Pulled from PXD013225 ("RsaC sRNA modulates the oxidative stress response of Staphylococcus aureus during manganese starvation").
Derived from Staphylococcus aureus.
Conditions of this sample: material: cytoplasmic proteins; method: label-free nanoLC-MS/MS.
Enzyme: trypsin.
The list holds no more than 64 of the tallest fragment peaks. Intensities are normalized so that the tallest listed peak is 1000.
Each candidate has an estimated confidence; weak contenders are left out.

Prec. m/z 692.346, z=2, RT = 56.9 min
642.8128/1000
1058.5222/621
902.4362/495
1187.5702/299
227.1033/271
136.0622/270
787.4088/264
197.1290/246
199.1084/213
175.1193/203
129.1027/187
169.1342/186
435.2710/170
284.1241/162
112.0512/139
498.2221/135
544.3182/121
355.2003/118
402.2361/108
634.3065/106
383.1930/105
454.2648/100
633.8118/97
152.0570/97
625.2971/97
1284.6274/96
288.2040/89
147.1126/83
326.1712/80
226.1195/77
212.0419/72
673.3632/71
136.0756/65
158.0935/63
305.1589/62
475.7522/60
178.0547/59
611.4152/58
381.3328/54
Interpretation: VPEGVDNEQQIR
How sure: 99%
Chemical formula: C57H94N18O22; Intensity explained: 74%; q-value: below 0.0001; Protein match: Chaperone protein DnaJ (dnaJ, P45555); Protein positions: 225-236; Organism: Staphylococcus aureus
Peak annotations:
- 158.0935: y1-NH3
- 169.1342: a2
- 175.1193: y1
- 197.1290: b2
- 199.1084: internal PE-CO
- 227.1033: internal PE
- 284.1241: internal PEG
- 288.2040: y2
- 326.1712: b3
- 355.2003: a4
- 383.1930: b4
- 498.2221: internal PEGVD
- 544.3182: y4
- 633.8118: y11-H2O++
- 634.3065: y11-NH3++
- 642.8128: y11++
- 673.3632: y5
- 787.4088: y6
- 902.4362: y7
- 1058.5222: y9
- 1187.5702: y10
- 1284.6274: y11